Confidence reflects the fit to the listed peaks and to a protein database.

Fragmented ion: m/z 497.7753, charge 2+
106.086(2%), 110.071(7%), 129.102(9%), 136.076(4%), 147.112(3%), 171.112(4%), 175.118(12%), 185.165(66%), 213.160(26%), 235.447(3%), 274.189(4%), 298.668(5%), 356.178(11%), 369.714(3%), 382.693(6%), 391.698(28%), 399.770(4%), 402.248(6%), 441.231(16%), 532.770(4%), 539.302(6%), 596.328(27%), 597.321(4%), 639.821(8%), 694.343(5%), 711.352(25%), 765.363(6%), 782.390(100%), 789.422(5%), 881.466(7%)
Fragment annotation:
  175.118 y1 +R
  274.189 y2 +V
  402.248 y3 +Q
  539.302 y4 +H
  596.328 y5 +G
  298.668 y5^2
  711.352 y6 +D
  356.178 y6^2
  782.390 y7 +A
  391.698 y7^2
  881.466 y8 +V
  441.231 y8^2
  213.160 b2 +LV
  765.363 y7-17
  382.693 y7-18^2
  185.165 a2
  171.112 internal VA
  110.071 imm. H
Sequence: LVADGHQVR
Estimated probability: 0.99
Modified residues: none | Formula: C42H71N15O13 | Precursor error: +0.5 ppm | Explained intensity: 87% | Backbone bonds with an ion: 8 of 8 | Protein's organism: Vibrio cholerae

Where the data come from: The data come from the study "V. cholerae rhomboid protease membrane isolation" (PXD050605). The biological source of the sample is Vibrio cholerae O1 biovar El Tor str. N16961. The sample was digested using trypsin. Spectra from Orbitrap Fusion Lumos.